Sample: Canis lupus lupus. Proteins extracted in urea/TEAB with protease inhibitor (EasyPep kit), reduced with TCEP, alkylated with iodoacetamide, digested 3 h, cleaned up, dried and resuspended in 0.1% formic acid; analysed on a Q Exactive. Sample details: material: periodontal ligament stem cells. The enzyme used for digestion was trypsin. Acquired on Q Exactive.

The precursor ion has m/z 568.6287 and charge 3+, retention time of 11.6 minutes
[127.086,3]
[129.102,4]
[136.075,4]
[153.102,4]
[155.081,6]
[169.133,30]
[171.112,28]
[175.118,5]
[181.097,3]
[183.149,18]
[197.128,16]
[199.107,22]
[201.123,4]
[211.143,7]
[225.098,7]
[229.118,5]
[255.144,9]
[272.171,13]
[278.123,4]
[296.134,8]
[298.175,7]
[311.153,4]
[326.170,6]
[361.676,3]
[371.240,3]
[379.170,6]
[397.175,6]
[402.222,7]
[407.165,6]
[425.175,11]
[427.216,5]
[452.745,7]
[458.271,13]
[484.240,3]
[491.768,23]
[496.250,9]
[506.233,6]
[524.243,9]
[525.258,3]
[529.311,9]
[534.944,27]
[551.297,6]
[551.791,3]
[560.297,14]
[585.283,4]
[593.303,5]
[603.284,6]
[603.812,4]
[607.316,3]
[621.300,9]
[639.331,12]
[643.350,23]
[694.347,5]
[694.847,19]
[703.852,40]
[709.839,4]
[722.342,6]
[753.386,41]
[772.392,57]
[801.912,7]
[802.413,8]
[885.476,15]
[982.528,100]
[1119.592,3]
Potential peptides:
- TPVEASHPIENASVPR 0.99
PTMs: none
Error: +0.2 ppm
Explained intensity: 86%
Bonds covered: 15 of 15
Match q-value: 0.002
From protein: Golgin subfamily A member 5 (GOLGA5, A0A8C0T1M1)
Residues: 90-105
Residues whose order the peaks leave open: none
Peak labels:
  169.13 internal PV-CO
  171.11 a2
  175.12 y1
  181.10 b2-H2O
  183.15 internal PI-CO
  197.13 internal PV
  199.11 b2
  201.12 internal VE-CO
  211.14 internal PI
  225.10 internal SH
  229.12 internal VE
  255.14 y2-NH3
  272.17 y2
  278.12 internal ASH-H2O
  296.13 internal ASH
  298.18 b3
  326.17 internal PVE
  361.68 b7²⁺
  371.24 y3
  425.18 internal EASH
  427.22 b4
  458.27 y4
  484.24 internal PVEAS
  491.77 y9²⁺
  529.31 y5
  534.94 y15³⁺
  551.30 y10-H2O²⁺
  560.30 y10²⁺
  585.28 b6
  603.81 y11²⁺
  621.30 internal PVEASH
  639.33 y12²⁺
  643.35 y6
  694.35 a7
  694.85 y13-H2O²⁺
  703.85 y13²⁺
  722.34 b7
  753.39 y14²⁺
  772.39 y7
  801.91 y15²⁺
  802.41 y15²⁺ 13C
  885.48 y8
  982.53 y9
  1119.59 y10